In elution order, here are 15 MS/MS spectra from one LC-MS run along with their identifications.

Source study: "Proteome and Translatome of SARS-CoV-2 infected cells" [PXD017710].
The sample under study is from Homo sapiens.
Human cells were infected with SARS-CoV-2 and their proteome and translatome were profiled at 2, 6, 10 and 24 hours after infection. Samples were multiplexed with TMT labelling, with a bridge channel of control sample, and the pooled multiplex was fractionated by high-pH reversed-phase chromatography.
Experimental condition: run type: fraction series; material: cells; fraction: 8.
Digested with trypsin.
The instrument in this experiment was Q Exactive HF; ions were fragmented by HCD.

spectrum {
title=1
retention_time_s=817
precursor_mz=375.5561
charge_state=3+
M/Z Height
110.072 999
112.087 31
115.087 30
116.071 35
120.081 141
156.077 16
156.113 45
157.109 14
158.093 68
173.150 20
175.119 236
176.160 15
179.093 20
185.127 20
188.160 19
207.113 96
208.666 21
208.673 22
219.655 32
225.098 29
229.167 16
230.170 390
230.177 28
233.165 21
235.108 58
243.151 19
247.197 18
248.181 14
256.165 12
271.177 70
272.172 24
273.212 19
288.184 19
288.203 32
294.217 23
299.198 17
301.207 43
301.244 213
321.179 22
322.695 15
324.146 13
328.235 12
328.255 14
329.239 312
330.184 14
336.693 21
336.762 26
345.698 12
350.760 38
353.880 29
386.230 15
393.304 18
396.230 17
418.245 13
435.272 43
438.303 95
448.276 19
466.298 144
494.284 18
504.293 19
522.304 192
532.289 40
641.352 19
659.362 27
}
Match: [+229.1629]-VHHSFLR (secure, 99%)
Bond coverage: 6 of 6
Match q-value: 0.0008
Species: Homo sapiens
Observed mass: 1123.646 Da
Labelled peaks: 110.072 = immonium H; 112.087 = immonium R-NH3; 120.081 = immonium F; 157.109 = y1-H2O+; 158.093 = y1-NH3+; 175.119 = y1+; 207.113 = int SF-CO; 225.098 = int HS; 230.170 = cleaved tag; 235.108 = int SF; 271.177 = y2-NH3+; 288.203 = y2+; 301.244 = a1+; 321.179 = y5-H2O++; 329.239 = b1+; 330.184 = y5++; 336.693 = b4-H2O++; 345.698 = b4++; 418.245 = y3-NH3+; 435.272 = y3+; 438.303 = a2+; 466.298 = b2+; 504.293 = y4-H2O+; 522.304 = y4+; 641.352 = y5-H2O+; 659.362 = y5+

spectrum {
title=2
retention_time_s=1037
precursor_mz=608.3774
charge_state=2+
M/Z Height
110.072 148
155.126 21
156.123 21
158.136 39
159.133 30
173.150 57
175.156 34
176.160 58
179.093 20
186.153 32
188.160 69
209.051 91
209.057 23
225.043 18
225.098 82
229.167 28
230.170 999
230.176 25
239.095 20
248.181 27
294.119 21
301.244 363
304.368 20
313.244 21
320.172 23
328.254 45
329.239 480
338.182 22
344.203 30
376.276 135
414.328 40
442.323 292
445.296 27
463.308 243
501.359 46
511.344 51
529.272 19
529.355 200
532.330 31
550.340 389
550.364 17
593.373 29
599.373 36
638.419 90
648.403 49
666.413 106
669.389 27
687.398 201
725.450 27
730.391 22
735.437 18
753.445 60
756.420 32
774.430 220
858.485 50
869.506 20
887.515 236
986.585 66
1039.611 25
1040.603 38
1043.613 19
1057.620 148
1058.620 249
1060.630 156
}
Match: [+229.1629]-VLSHSSK[+229.1629] (secure, 99%)
Bond coverage: 6 of 6
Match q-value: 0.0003
Species: Homo sapiens
Observed mass: 1214.740 Da
Labelled peaks: 110.072 = immonium H; 225.098 = int SH; 230.170 = cleaved tag; 301.244 = a1+; 320.172 = int LSH-H2O; 329.239 = b1+; 338.182 = int LSH; 344.203 = y4++; 376.276 = y1+; 414.328 = a2+; 442.323 = b2+; 445.296 = y2-H2O+; 463.308 = y2+; 501.359 = a3+; 511.344 = b3-H2O+; 529.355 = b3+; 532.330 = y3-H2O+; 550.340 = y3+; 599.373 = precursor-H2O++; 638.419 = a4+; 648.403 = b4-H2O+; 666.413 = b4+; 669.389 = y4-H2O+; 687.398 = y4+; 725.450 = a5+; 735.437 = b5-H2O+; 753.445 = b5+; 756.420 = y5-H2O+; 774.430 = y5+; 869.506 = y6-H2O+; 887.515 = y6+

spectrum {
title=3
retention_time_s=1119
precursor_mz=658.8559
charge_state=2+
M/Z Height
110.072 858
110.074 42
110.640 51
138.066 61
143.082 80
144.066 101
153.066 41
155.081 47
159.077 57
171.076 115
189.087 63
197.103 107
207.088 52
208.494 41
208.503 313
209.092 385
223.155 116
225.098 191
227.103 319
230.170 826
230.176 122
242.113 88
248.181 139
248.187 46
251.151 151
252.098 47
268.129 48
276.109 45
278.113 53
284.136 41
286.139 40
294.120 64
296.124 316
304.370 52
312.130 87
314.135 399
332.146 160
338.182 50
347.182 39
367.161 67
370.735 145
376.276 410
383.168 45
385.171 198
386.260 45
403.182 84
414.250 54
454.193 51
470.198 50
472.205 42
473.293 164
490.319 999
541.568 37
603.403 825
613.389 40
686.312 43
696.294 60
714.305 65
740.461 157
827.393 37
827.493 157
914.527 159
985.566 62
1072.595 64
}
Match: [+42.0106]-TTSASSHLNK[+229.1629] (secure, 99%)
Bond coverage: 9 of 9
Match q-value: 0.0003
Species: Homo sapiens
Observed mass: 1315.697 Da
Labelled peaks: 110.072 = immonium H; 144.066 = b1+; 159.077 = int SA; 171.076 = int TS-H2O; 189.087 = int TS; 197.103 = int SH-CO; 207.088 = int SH-H2O; 223.155 = int HL-CO; 225.098 = int SH; 227.103 = b2-H2O+; 230.170 = cleaved tag; 251.151 = int HL; 294.120 = int SSH-H2O; 312.130 = int SSH; 314.135 = b3-H2O+; 332.146 = b3+; 338.182 = int SHL; 376.276 = y1+; 383.168 = int ASSH; 385.171 = b4-H2O+; 403.182 = b4+; 414.250 = y5++; 472.205 = b5-H2O+; 473.293 = y2-NH3+; 490.319 = y2+; 603.403 = y3+; 686.312 = a7+; 696.294 = b7-H2O+; 714.305 = b7+; 740.461 = y4+; 827.393 = b8+; 827.493 = y5+; 914.527 = y6+; 985.566 = y7+; 1072.595 = y8+

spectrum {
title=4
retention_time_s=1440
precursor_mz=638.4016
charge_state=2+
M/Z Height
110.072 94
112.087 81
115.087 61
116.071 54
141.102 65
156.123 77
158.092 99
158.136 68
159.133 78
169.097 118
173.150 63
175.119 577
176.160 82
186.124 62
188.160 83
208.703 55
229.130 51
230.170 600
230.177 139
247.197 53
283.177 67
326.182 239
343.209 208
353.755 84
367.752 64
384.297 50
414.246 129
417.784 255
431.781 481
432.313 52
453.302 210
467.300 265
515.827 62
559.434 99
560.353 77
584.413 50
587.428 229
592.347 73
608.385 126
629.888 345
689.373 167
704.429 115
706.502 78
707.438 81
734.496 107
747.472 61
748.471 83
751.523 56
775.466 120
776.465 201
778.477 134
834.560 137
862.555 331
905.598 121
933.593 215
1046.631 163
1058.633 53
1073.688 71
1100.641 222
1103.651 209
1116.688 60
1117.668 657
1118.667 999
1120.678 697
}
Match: [+229.1629]-K[+229.1629]FQAPAR (secure, 99%)
Bond coverage: 6 of 6
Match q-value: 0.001
Species: Homo sapiens
Observed mass: 1274.789 Da
Labelled peaks: 112.087 = immonium R-NH3; 158.092 = y1-NH3+; 175.119 = y1+; 229.130 = y2-NH3+; 230.170 = cleaved tag; 326.182 = y3-NH3+; 343.209 = y3+; 414.246 = y4+; 467.300 = b4++; 515.827 = b5++; 559.434 = a1+; 587.428 = b1+; 629.888 = precursor-NH3++; 689.373 = y6+; 706.502 = a2+; 734.496 = b2+; 834.560 = a3+; 862.555 = b3+; 905.598 = a4+; 933.593 = b4+

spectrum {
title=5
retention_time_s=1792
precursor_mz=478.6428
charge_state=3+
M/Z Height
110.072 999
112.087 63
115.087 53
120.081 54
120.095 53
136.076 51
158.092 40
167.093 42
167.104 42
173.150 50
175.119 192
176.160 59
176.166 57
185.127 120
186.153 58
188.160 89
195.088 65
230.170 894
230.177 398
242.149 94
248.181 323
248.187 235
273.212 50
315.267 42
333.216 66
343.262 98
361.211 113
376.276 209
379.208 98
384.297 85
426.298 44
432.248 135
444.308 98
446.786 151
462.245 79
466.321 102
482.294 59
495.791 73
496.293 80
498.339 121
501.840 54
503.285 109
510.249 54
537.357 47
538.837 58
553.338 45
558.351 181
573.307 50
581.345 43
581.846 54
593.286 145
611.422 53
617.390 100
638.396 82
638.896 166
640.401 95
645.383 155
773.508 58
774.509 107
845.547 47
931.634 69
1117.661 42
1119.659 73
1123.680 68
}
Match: [+229.1629]-MAAPTK[+229.1629]K[+229.1629] (probable, 90%)
Bond coverage: 4 of 6
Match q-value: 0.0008
Species: Homo sapiens
Observed mass: 1432.907 Da
Labelled peaks: 230.170 = cleaved tag; 333.216 = a1+; 361.211 = b1+; 376.276 = y1+; 432.248 = b2+; 466.321 = y4++; 501.840 = y5++; 503.285 = b3+; 537.357 = y6++; 931.634 = y4+

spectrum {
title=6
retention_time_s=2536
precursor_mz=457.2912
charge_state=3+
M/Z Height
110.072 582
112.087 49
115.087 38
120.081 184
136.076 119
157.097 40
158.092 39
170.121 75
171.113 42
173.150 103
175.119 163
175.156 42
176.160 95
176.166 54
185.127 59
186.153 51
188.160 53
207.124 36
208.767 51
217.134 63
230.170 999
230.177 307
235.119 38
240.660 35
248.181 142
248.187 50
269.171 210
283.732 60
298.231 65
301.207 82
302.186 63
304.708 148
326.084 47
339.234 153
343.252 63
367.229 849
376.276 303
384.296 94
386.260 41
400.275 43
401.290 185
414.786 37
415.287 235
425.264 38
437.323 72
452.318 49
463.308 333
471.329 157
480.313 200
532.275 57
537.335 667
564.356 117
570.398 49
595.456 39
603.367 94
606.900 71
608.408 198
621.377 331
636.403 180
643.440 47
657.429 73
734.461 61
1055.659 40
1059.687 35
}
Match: [+229.1629]-HIGVLGTSK[+229.1629] (secure, 99%)
Bond coverage: 8 of 8
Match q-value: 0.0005
Species: Homo sapiens
Observed mass: 1368.852 Da
Labelled peaks: 110.072 = immonium H; 157.097 = int GV; 171.113 = int IG; 230.170 = cleaved tag; 240.660 = b2++; 269.171 = b3++; 302.186 = y4-H2O++; 339.234 = a1+; 367.229 = b1+; 376.276 = y1+; 452.318 = a2+; 463.308 = y2+; 480.313 = b2+; 537.335 = b3+; 564.356 = y3+; 603.367 = y4-H2O+; 608.408 = a4+; 621.377 = y4+; 636.403 = b4+; 734.461 = y5+

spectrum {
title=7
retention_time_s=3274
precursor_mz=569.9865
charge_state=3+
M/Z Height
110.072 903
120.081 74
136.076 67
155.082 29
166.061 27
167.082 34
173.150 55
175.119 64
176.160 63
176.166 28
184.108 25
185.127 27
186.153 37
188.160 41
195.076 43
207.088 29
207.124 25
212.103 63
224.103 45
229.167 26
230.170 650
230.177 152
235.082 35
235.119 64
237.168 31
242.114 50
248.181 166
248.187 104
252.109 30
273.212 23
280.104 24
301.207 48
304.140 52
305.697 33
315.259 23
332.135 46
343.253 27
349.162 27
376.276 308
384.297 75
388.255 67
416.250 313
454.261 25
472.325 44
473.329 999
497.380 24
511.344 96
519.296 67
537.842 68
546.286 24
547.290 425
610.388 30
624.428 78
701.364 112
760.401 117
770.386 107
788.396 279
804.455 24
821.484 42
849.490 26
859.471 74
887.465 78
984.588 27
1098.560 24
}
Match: [+229.1629]-WMPGSVPNHPK[+229.1629] (secure, 99%)
Bond coverage: 8 of 10
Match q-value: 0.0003
Species: Homo sapiens
Observed mass: 1706.938 Da
Labelled peaks: 110.072 = immonium H; 155.082 = int PG; 184.108 = int PN-CO; 207.124 = int HP-CO; 212.103 = int PN; 224.103 = int PGS-H2O; 230.170 = cleaved tag; 235.119 = int HP; 237.168 = y2++; 242.114 = int PGS; 252.109 = int NH; 305.697 = y3++; 349.162 = int PNH; 376.276 = y1+; 388.255 = a1+; 416.250 = b1+; 473.329 = y2+; 519.296 = a2+; 547.290 = b2+; 610.388 = y3+; 701.364 = b4+; 760.401 = a5+; 770.386 = b5-H2O+; 788.396 = b5+; 804.455 = y5-NH3+; 821.484 = y5+; 859.471 = a6+; 887.465 = b6+; 1098.560 = b8+

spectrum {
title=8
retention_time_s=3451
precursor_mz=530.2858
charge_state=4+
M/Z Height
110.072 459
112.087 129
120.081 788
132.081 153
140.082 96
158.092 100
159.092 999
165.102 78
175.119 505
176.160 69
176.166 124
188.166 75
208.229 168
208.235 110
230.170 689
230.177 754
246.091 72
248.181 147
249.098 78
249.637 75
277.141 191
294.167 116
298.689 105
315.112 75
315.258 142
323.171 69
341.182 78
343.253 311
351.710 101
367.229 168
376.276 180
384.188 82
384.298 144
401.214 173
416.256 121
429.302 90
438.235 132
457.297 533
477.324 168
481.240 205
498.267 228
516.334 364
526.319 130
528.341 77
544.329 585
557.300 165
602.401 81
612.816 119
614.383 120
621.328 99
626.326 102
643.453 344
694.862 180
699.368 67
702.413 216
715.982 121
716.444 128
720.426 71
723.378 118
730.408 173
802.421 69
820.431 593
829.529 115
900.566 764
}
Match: [+229.1629]-LNSWFQHRPPGAPPER (secure, 99%)
Bond coverage: 12 of 15
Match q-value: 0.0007
Species: Homo sapiens
Observed mass: 2117.114 Da
Labelled peaks: 110.072 = immonium H; 112.087 = immonium R-NH3; 120.081 = immonium F; 158.092 = y1-NH3+; 159.092 = immonium W; 175.119 = y1+; 230.170 = cleaved tag; 249.637 = y4++; 294.167 = int HR; 315.258 = a1+; 323.171 = int PPGA; 343.253 = b1+; 384.188 = y3-NH3+; 401.214 = y3+; 429.302 = a2+; 457.297 = b2+; 481.240 = y4-NH3+; 498.267 = y4+; 516.334 = a3+; 526.319 = b3-H2O+; 544.329 = b3+; 557.300 = y10++; 612.816 = y11-NH3++; 621.328 = y11++; 626.326 = y6+; 694.862 = y12++; 702.413 = a4+; 723.378 = y7+; 730.408 = b4+; 802.421 = y8-H2O+; 820.431 = y8+

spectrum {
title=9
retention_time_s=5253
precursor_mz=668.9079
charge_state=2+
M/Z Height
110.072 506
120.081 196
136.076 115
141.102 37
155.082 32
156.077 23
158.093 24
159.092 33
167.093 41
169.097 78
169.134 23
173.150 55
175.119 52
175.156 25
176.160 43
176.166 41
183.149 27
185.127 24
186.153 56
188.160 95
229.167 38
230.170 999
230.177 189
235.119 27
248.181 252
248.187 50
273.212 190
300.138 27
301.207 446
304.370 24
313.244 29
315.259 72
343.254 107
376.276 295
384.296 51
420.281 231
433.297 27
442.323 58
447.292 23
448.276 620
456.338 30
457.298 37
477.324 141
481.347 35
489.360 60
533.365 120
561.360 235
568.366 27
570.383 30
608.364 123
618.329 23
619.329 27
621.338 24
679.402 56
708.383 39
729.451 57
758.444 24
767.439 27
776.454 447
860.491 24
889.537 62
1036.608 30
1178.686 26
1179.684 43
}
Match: [+229.1629]-AFLPAMTK[+229.1629] (secure, 99%)
Bond coverage: 7 of 7
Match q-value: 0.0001
Species: Homo sapiens
Observed mass: 1335.801 Da
Labelled peaks: 120.081 = immonium F; 141.102 = int PA-CO; 169.097 = int PA; 230.170 = cleaved tag; 273.212 = a1+; 300.138 = int PAM; 301.207 = b1+; 376.276 = y1+; 420.281 = a2+; 448.276 = b2+; 477.324 = y2+; 533.365 = a3+; 561.360 = b3+; 608.364 = y3+; 679.402 = y4+; 729.451 = b5+; 758.444 = y5-H2O+; 776.454 = y5+; 860.491 = b6+; 889.537 = y6+; 1036.608 = y7+

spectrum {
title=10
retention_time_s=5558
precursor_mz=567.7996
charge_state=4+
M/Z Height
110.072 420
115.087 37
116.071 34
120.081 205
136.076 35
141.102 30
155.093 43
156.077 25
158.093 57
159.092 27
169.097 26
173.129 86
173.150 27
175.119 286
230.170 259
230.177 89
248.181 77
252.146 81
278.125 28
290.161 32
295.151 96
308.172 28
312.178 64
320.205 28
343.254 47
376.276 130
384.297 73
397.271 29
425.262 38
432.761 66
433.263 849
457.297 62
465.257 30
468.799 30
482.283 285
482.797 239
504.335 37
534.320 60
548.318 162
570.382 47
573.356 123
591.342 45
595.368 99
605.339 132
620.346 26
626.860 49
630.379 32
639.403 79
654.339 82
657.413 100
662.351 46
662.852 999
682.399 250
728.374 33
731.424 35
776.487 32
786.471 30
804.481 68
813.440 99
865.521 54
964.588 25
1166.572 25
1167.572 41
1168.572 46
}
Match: [+229.1629]-K[+229.1629]YDVMNDMMSLGIHR (secure, 99%)
Bond coverage: 12 of 14
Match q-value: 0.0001
Species: Homo sapiens
Observed mass: 2267.169 Da
Labelled peaks: 110.072 = immonium H; 136.076 = immonium Y; 158.093 = y1-NH3+; 175.119 = y1+; 230.170 = cleaved tag; 295.151 = y2-NH3+; 308.172 = int GIH; 312.178 = y2+; 425.262 = y3+; 433.263 = b3++; 465.257 = y4-NH3+; 482.283 = y4+; 482.797 = b4++; 548.318 = b5++; 595.368 = y5+; 605.339 = b6++; 654.339 = b7-NH3++; 662.852 = b7++; 682.399 = y6+; 728.374 = b8++; 813.440 = y7+; 865.521 = b3+; 964.588 = b4+

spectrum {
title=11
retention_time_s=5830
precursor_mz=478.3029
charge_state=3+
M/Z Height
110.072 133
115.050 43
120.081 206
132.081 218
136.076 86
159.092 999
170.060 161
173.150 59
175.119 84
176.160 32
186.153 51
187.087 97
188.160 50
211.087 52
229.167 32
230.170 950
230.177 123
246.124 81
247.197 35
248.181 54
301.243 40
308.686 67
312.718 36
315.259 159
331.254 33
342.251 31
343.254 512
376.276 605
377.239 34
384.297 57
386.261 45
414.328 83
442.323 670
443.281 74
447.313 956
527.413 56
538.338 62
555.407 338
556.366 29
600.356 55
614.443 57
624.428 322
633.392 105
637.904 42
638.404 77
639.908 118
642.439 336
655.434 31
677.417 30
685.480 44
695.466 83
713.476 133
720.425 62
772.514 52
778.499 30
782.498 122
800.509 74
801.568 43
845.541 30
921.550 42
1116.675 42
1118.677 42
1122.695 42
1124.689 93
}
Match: [+229.1629]-LVISASWAK[+229.1629] (secure, 99%)
Bond coverage: 8 of 8
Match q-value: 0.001
Species: Homo sapiens
Observed mass: 1431.887 Da
Labelled peaks: 159.092 = immonium W; 230.170 = cleaved tag; 308.686 = y3-NH3++; 315.259 = a1+; 343.254 = b1+; 376.276 = y1+; 414.328 = a2+; 442.323 = b2+; 447.313 = y2+; 527.413 = a3+; 555.407 = b3+; 614.443 = a4+; 624.428 = b4-H2O+; 633.392 = y3+; 642.439 = b4+; 685.480 = a5+; 695.466 = b5-H2O+; 713.476 = b5+; 720.425 = y4+; 772.514 = a6+; 782.498 = b6-H2O+; 800.509 = b6+

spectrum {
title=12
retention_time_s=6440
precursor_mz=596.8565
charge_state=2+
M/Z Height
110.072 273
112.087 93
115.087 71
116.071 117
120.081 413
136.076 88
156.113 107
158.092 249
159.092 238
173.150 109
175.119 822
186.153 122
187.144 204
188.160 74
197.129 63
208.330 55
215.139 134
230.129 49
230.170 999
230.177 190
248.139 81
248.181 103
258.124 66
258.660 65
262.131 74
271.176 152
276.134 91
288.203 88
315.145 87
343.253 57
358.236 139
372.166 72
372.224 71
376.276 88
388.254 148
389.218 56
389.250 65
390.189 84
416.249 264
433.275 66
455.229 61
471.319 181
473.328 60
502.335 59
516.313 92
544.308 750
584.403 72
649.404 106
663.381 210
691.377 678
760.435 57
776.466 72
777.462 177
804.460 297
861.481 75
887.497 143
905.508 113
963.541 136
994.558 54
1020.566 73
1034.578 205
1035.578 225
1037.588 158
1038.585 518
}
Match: [+229.1629]-WQFLTLR (secure, 99%)
Bond coverage: 6 of 6
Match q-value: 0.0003
Species: Homo sapiens
Observed mass: 1191.698 Da
Labelled peaks: 112.087 = immonium R-NH3; 120.081 = immonium F; 158.092 = y1-NH3+; 159.092 = immonium W; 175.119 = y1+; 187.144 = int LT-CO; 197.129 = int LT-H2O; 215.139 = int LT; 230.170 = cleaved tag; 248.139 = int QF-CO; 271.176 = y2-NH3+; 276.134 = int QF; 288.203 = y2+; 372.224 = y3-NH3+; 388.254 = a1+; 389.218 = int QFL; 389.250 = y3+; 416.249 = b1+; 502.335 = y4+; 516.313 = a2+; 544.308 = b2+; 649.404 = y5+; 663.381 = a3+; 691.377 = b3+; 760.435 = y6-NH3+; 776.466 = a4+; 777.462 = y6+; 804.460 = b4+; 887.497 = b5-H2O+; 905.508 = b5+

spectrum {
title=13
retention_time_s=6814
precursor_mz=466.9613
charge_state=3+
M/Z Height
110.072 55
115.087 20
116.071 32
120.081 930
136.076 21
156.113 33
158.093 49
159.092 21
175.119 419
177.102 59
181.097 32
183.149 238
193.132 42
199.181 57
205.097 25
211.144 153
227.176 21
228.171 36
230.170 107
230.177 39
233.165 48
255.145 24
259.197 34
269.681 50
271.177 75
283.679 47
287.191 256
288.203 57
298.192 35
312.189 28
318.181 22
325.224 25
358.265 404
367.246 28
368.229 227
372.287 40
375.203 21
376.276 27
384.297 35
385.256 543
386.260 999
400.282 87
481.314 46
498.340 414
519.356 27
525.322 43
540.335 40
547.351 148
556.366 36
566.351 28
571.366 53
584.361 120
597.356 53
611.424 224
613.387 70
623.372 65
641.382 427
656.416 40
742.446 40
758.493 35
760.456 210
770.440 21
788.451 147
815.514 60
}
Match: [+229.1629]-GVPTGFILPIR (secure, 99%)
Bond coverage: 9 of 10
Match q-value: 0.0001
Species: Homo sapiens
Observed mass: 1397.862 Da
Labelled peaks: 120.081 = immonium F; 158.093 = y1-NH3+; 175.119 = y1+; 177.102 = int GF-CO; 183.149 = int LP-CO; 193.132 = y3++; 199.181 = int IL-CO; 205.097 = int GF; 211.144 = int LP; 227.176 = int IL; 230.170 = cleaved tag; 259.197 = a1+; 271.177 = y2-NH3+; 287.191 = b1+; 288.203 = y2+; 318.181 = int GFI; 358.265 = a2+; 367.246 = y3-H2O+; 368.229 = y3-NH3+; 385.256 = y3+; 386.260 = b2+; 481.314 = y4-NH3+; 498.340 = y4+; 556.366 = a4+; 566.351 = b4-H2O+; 584.361 = b4+; 611.424 = y5+; 613.387 = a5+; 623.372 = b5-H2O+; 641.382 = b5+; 758.493 = y6+; 760.456 = a6+; 770.440 = b6-H2O+; 788.451 = b6+; 815.514 = y7+

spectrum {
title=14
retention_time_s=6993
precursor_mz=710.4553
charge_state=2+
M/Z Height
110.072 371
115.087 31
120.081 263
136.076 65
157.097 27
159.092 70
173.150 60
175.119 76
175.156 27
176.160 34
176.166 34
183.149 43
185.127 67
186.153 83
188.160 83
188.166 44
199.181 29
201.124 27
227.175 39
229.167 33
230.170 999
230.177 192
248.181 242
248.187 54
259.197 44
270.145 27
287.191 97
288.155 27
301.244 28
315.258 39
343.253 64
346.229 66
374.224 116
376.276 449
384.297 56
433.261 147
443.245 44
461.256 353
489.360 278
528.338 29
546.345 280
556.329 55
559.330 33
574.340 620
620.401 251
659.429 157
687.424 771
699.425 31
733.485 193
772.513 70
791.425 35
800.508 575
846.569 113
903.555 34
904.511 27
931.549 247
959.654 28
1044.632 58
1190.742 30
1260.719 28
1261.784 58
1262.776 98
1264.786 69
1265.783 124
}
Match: [+229.1629]-GSSLLLMLK[+229.1629] (secure, 99%)
Bond coverage: 8 of 8
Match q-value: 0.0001
Species: Homo sapiens
Observed mass: 1418.896 Da
Labelled peaks: 199.181 = int LL-CO; 201.124 = int SL; 227.175 = int LL; 230.170 = cleaved tag; 259.197 = a1+; 270.145 = int SSL-H2O; 287.191 = b1+; 288.155 = int SSL; 346.229 = a2+; 374.224 = b2+; 376.276 = y1+; 433.261 = a3+; 443.245 = b3-H2O+; 461.256 = b3+; 489.360 = y2+; 546.345 = a4+; 556.329 = b4-H2O+; 574.340 = b4+; 620.401 = y3+; 659.429 = a5+; 687.424 = b5+; 733.485 = y4+; 772.513 = a6+; 800.508 = b6+; 846.569 = y5+; 903.555 = a7+; 931.549 = b7+; 959.654 = y6+; 1044.632 = b8+

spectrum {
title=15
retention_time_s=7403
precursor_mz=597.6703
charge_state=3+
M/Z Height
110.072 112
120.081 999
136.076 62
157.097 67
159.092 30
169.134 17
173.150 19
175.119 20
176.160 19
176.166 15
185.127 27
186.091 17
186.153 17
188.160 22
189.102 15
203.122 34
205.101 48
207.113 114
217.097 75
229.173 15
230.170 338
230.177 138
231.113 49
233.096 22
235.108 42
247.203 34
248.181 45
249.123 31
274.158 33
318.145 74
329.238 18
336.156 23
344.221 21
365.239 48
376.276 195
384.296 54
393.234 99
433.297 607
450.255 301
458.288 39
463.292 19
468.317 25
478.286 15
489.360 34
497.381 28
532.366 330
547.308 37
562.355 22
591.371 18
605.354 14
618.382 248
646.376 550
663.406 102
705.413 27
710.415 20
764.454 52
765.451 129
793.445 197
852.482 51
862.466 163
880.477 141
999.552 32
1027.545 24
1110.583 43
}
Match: [+229.1629]-YGPVFSFTMVGK[+229.1629] (secure, 99%)
Bond coverage: 11 of 11
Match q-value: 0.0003
Species: Homo sapiens
Observed mass: 1789.989 Da
Labelled peaks: 120.081 = immonium F; 136.076 = immonium Y; 157.097 = int VG; 205.101 = int TM-CO; 207.113 = int FS-CO; 217.097 = int FS-H2O; 230.170 = cleaved tag; 231.113 = int FT-H2O; 233.096 = int TM; 235.108 = int FS; 249.123 = int FT; 318.145 = int SFT-H2O; 336.156 = int SFT; 365.239 = a1+; 376.276 = y1+; 393.234 = b1+; 433.297 = y2+; 450.255 = b2+; 532.366 = y3+; 547.308 = b3+; 618.382 = a4+; 646.376 = b4+; 663.406 = y4+; 764.454 = y5+; 765.451 = a5+; 793.445 = b5+; 852.482 = a6+; 862.466 = b6-H2O+; 880.477 = b6+; 999.552 = a7+; 1027.545 = b7+; 1110.583 = b8-H2O+